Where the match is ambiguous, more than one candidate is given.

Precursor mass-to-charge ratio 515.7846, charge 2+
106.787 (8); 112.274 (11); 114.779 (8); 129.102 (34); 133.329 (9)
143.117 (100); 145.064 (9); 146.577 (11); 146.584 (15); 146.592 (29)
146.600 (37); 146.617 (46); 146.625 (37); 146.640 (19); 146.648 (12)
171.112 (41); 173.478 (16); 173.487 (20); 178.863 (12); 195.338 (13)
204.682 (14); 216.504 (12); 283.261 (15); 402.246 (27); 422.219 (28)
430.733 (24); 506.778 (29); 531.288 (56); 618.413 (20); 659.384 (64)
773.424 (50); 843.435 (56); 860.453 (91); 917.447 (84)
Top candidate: GLSNKENRL - 0.99
Modifications: none; Calculated mass: 1029.5567 Da; Error: -2.0 ppm; Protein's organism: Homo sapiens; Residues whose order the peaks leave open: G1-L2, N7-L9
Peak annotations:
ion	m/z
a2	143.12
y7	860.45
y5	659.38
y7-NH3	843.44
y4	531.29
y6	773.42
b2	171.11
precursor-H2O++	506.78
y7-NH3++	422.22
y3	402.25
y7++	430.73

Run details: Origin (species): Homo sapiens. The sample: run type: fraction series; strain: SK-N-MC expressing HLA-A*02:01; material: cells; health: Ewing sarcoma; treatment: untreated; extract: HLA class I peptides (bb7.2 immunoprecipitation); fraction: 10. Was there a digestion step? No, the peptides were measured without protease treatment. MS used: Orbitrap Fusion.